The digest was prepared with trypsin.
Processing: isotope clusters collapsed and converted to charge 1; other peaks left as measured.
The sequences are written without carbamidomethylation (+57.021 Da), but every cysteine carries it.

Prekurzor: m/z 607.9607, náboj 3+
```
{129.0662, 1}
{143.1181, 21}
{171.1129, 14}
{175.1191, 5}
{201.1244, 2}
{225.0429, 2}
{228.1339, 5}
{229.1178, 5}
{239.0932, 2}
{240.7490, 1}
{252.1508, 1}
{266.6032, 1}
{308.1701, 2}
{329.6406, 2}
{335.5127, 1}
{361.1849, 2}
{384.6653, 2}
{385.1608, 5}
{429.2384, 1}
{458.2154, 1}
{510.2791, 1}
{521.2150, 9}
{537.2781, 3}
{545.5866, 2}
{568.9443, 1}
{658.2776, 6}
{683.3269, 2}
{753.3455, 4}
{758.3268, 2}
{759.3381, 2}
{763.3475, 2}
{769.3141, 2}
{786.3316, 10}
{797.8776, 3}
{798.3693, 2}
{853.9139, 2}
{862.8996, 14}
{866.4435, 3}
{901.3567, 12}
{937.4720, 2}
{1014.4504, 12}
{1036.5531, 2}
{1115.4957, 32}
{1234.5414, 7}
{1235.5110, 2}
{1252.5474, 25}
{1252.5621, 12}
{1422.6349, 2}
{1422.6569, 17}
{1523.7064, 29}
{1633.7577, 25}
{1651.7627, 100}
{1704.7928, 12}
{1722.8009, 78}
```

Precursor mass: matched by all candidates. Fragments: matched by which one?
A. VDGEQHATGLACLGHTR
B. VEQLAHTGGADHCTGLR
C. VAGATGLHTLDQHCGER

Answer: C

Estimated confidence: confident, 99%
Assigned peaks:
  129.0662 int(AG)
  143.1181 a2
  171.1129 b2
  175.1191 y1
  201.1244 int(LD-CO)
  228.1339 b3
  229.1178 int(LD)
  308.1701 int(GLH)
  329.6406 y5²⁺
  361.1849 y3
  384.6653 y6-H2O²⁺
  385.1608 y6-NH3²⁺
  521.2150 y4
  658.2776 y5
  683.3269 y11²⁺
  753.3455 y13-H2O²⁺
  769.3141 y6-NH3
  786.3316 y6
  797.8776 y14²⁺
  901.3567 y7
  1014.4504 y8
  1036.5531 b11
  1115.4957 y9
  1234.5414 y10-H2O
  1235.5110 y10-NH3
  1252.5474 y10
  1422.6569 y12
  1523.7064 y13
  1633.7577 y15-H2O
  1651.7627 y15
  1704.7928 y16-H2O
  1722.8009 y16